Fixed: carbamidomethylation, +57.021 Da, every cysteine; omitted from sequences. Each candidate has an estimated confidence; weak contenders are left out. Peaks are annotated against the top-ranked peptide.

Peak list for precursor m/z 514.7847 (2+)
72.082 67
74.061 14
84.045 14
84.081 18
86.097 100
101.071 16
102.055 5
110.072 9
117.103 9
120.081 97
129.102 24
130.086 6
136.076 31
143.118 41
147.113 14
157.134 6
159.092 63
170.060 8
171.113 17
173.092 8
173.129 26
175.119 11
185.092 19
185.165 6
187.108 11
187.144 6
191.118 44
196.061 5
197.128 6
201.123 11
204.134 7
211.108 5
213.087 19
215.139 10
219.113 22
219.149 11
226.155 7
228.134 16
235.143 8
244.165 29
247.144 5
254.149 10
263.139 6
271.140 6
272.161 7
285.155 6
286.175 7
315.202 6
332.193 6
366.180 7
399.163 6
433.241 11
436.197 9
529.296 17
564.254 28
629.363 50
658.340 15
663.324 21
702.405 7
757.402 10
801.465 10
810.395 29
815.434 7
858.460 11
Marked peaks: 147.113 y1, 244.165 y2, 315.202 y3, 529.296 y5, 658.340 y6, 757.402 y7, 858.460 y8, 171.113 b2, 272.161 b3, 129.102 y1-H2O, 130.086 y1-NH3, 226.155 y2-H2O, 254.149 b3-H2O, 143.118 a2, 72.082 imm(V), 74.061 imm(T), 84.045 imm(E-H2O), 84.081 imm(K-NH3), 86.097 imm(L/I), 102.055 imm(E)
Putative peptide: GLTVEVDAPK [near certain]
Modified residues: none; Calculated mass: 1027.5550 Da; Error: -0.1 ppm; Explained intensity: 38%; Backbone bonds with an ion: 7 of 9; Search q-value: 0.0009; Protein match: Keratin, type I cytoskeletal 18 (Krt18, P05784); Residues: 225-234; Taxon: Mus musculus; Precursor neutral mass: 1027.555 Da; Residues the ladder does not order: G1-L2, V6-D7

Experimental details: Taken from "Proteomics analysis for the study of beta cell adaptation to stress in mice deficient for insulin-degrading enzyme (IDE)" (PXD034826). Material from Mus musculus was analysed. Sample conditions: strain: NOD; material: pancreatic islets. Proteins were cut into peptides with trypsin. MS used: timsTOF. The software merged each recognised isotope cluster into one peak at charge 1.